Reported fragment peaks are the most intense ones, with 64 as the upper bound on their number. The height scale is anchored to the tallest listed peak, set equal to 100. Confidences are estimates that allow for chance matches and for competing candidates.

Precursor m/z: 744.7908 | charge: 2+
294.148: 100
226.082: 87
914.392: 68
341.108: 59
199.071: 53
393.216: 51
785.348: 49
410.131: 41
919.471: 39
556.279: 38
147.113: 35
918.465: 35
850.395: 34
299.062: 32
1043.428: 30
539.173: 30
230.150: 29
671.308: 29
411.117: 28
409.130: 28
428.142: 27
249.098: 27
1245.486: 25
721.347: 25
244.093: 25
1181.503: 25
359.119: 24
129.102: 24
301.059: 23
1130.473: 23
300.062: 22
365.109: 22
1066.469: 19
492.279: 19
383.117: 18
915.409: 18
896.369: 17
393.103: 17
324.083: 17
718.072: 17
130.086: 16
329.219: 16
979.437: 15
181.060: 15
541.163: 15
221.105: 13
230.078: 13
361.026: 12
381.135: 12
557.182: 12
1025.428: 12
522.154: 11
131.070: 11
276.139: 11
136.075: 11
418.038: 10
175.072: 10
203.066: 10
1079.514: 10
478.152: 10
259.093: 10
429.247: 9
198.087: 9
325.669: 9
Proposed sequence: ENDSEENDYVM(ox)K
Estimated probability: 0.99
Close rivals: none
Modified residues: oxidation on M11
Elemental formula: C59H89N15O28S
Calculated mass: 1487.5722 Da
Precursor mass error: -3.5 ppm
Share of listed intensity explained: 62%
Observed mass: 1487.567 Da
Peak assignments:
294.148,y2+
226.082,b2-H2O+
914.392,y7+
341.108,b3-H2O+
393.216,y3+
785.348,y6+
556.279,y4+
147.113,y1+
850.395,y7-CH4SO+
1043.428,y8+
230.150,y2-CH4SO+
671.308,y5+
428.142,b4-H2O+
1245.486,y10+
721.347,y6-CH4SO+
244.093,b2+
1181.503,y10-CH4SO+
359.119,b3+
129.102,y1-H2O+
1130.473,y9+
1066.469,y9-CH4SO+
492.279,y4-CH4SO+
915.409,y7+ M+1
130.086,y1-NH3+
329.219,y3-CH4SO+
979.437,y8-CH4SO+
230.078,ND internal
557.182,b5-H2O+
1025.428,y8-H2O+
276.139,y2-H2O+
136.075,immonium Y
175.072,DS-CO internal
203.066,DS internal
259.093,EE internal

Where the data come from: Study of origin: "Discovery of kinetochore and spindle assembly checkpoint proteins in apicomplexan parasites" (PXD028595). The sample was taken from Plasmodium berghei anka. Experimental condition: strain: ANKA; extract: immunoprecipitation (on-bead digest). Data were collected on Q Exactive HF.